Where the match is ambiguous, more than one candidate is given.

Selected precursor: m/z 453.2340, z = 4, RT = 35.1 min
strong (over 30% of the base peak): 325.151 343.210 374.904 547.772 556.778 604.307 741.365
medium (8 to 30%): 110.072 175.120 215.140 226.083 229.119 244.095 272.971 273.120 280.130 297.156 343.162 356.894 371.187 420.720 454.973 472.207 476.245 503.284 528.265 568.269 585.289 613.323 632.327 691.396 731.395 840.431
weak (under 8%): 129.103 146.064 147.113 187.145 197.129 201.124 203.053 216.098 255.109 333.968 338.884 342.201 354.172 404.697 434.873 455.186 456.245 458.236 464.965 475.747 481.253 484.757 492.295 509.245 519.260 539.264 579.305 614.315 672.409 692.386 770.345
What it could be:
1) ENVELLGSQVHQDSVR (99%)
Elemental formula: C75H124N24O28
Monoisotopic mass: 1808.9017 Da
Precursor error: +2.9 ppm
Explained intensity: 67%
Protein match: Transmembrane protein 44 (TMEM44, Q2T9K0)
Residues: 452-467
Taxon: Homo sapiens
Precursor neutral mass: 1808.907 Da
Marked peaks:
175.120 y1
476.245 y4
604.307 y5
741.365 y6
371.187 y6++
840.431 y7
420.720 y7++
484.757 y8++
528.265 y9++
556.778 y10++
613.323 y11++
244.095 b2
343.162 b3
472.207 b4
585.289 b5
343.210 y3-H2O
458.236 y4-H2O
475.747 y8-H2O++
519.260 y9-H2O++
547.772 y10-H2O++
226.083 b2-H2O
325.151 b3-H2O
568.269 b5-NH3
216.098 a2
201.124 VE-CO internal
229.119 VE internal
255.109 GSQ-H2O internal
273.120 GSQ internal
342.201 VEL internal
456.245 NVEL internal
110.072 imm. H

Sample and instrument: The sample material stems from Homo sapiens. Enzyme used for proteolysis: trypsin. Method used for fragmentation: HCD.